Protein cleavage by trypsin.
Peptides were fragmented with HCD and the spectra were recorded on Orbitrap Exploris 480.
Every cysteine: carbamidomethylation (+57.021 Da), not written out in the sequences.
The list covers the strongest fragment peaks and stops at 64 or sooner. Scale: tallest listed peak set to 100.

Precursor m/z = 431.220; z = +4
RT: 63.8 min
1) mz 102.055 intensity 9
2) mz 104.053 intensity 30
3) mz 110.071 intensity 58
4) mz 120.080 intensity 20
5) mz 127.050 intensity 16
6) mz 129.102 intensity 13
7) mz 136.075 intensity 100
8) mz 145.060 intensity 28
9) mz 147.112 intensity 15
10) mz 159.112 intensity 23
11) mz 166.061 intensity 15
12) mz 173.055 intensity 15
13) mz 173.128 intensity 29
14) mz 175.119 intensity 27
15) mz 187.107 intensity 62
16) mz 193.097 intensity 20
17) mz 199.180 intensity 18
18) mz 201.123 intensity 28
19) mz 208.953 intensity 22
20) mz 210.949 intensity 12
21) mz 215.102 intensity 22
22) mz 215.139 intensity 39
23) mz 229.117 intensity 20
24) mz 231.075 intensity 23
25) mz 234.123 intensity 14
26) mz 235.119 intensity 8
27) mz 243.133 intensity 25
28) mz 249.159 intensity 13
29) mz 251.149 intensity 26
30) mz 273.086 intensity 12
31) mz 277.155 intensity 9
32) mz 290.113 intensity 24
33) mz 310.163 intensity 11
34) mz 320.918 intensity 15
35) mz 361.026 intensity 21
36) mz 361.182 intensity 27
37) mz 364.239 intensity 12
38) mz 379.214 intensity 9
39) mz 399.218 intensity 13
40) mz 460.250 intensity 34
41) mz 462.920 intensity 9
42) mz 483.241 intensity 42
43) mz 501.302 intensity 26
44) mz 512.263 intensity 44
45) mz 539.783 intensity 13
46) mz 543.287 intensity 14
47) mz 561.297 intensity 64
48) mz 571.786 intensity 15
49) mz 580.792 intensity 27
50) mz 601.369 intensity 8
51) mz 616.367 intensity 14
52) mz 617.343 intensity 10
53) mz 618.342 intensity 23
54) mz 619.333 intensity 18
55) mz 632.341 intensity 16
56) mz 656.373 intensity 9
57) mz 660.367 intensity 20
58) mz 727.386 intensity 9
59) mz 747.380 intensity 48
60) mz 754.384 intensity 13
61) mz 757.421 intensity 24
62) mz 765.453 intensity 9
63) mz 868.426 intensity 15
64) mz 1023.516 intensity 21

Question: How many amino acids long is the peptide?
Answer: The peptide is 15 residues long.

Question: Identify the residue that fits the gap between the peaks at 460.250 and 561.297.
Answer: A gap of 101.047 fits threonine (T), residue mass 101.048.

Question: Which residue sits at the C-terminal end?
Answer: Arginine (R).

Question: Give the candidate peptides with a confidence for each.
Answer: DGYLIHPEHVTVGER - 0.99

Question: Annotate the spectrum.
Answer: 102.055 [immonium E]; 110.071 [immonium H]; 136.075 [immonium Y]; 145.060 [a2]; 173.055 [b2]; 175.119 [y1]; 361.182 [y3]; 399.218 [y7++]; 460.250 [y4]; 462.920 [y12+++]; 512.263 [y9++]; 543.287 [y5-H2O]; 561.297 [y5]; 571.786 [y10-H2O++]; 580.792 [y10++]; 660.367 [y6]; 1023.516 [y9]

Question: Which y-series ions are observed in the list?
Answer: y1, y3, y4, y5, y6, y7, y9, y10 and y12.

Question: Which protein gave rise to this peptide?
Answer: Stress-response A/B barrel domain-containing protein (RL1050, Q1MKF8, Rhizobium johnstonii), residues 69 to 83.

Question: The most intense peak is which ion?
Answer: The peak at m/z 136.075 is the ion immonium Y, which here means the immonium ion of tyrosine.